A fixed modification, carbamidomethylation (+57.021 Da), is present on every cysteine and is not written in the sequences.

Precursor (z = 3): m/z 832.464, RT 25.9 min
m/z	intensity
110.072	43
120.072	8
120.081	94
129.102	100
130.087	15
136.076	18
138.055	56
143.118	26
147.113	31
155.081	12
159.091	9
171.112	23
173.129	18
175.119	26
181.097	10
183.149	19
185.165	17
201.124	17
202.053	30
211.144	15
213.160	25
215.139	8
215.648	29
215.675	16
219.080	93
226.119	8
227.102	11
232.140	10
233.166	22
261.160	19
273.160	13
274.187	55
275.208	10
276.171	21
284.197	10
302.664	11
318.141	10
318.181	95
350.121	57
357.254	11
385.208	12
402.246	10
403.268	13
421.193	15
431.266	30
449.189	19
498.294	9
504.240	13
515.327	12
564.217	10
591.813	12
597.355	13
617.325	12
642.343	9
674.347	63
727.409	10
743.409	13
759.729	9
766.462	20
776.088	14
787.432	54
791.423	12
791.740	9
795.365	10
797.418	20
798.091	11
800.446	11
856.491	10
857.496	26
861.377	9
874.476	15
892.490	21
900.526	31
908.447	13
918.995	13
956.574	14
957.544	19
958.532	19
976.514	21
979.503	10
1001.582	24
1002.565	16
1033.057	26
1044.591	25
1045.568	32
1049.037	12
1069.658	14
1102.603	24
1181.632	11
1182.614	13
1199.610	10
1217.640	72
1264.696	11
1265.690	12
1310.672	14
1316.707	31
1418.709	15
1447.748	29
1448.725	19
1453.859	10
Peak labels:
m/z 175.119: y1 +R
m/z 232.140: y2 +G
m/z 402.246: y4 +GI
m/z 515.327: y5 +L
m/z 857.496: y8 +INN(deam)
m/z 958.532: y9 +T
m/z 1045.568: y10 +S
m/z 1182.614: y11 +H
m/z 591.813: y11 2+
m/z 1310.672: y12 +Q
m/z 918.995: y17 2+
m/z 976.514: y18 2+ +D
m/z 1033.057: y19 2+ +I
m/z 171.112: b2 +GL
m/z 318.181: b3 +F
m/z 431.266: b4 +I
m/z 143.118: a2
m/z 403.268: a4
m/z 284.197: internal-LGI
m/z 110.072: Imm-H
m/z 120.081: Imm-F
Rank 1: GLFIIDKEGVIQHSTINN(deam)LGIGR
Confidence in the match: about even
Alternative assignments: GLFIIDKEGVIQ(deam)HSTINNLGIGR - less likely; GLFIIDKEGVIQHSTIN(deam)NLGIGR - less likely
The doubt is over which residue is modified.
Observed mass: 2494.370 Da

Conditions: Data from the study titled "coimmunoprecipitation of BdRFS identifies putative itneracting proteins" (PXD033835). The sample analysed here came from Brachypodium distachyon. Peptides were produced with trypsin as the protease. Measured on Q Exactive HF (HCD).